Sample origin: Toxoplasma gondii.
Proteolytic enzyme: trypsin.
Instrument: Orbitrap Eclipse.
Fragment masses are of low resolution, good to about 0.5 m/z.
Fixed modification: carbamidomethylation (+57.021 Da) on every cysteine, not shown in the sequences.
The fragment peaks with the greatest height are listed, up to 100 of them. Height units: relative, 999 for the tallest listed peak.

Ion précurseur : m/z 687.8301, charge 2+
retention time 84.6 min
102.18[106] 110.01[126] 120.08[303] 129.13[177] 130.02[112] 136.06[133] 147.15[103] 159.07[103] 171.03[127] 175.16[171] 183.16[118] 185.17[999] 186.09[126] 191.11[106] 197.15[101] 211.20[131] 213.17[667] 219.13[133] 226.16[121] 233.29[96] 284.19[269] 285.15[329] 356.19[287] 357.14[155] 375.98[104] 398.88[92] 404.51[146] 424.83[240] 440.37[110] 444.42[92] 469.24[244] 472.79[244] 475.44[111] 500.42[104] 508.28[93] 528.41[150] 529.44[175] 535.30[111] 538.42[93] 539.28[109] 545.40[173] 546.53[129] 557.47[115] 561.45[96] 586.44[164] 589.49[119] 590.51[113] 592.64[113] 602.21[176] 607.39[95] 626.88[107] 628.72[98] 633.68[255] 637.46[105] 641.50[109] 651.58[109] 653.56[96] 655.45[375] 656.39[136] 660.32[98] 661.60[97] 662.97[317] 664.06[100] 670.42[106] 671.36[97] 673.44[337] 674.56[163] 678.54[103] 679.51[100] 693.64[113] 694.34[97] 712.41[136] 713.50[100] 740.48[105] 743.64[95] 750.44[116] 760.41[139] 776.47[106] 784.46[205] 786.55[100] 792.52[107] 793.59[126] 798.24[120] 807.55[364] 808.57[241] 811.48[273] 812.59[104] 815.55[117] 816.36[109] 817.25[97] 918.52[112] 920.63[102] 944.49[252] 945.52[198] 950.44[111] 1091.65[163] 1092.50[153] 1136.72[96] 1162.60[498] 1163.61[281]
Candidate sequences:
- LVAFCEWLAHE | 99%
Modifications: only the fixed ones | Elemental formula: C64H91N15O17S | Share of listed intensity explained: 31% | Bond coverage: 8 of 10 | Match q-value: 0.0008
Labelled peaks:
* 185.17 = a2
* 213.17 = b2
* 1162.60 = y9
* 655.45 = y5
* 285.15 = y2
* 120.08 = imm. F
* 356.19 = y3
* 1163.61 = y9 13C
* 284.19 = b3
* 944.49 = y7
* 469.24 = y4
* 784.46 = y6
* 656.39 = y5 13C
* 110.01 = imm. H
* 159.07 = imm. W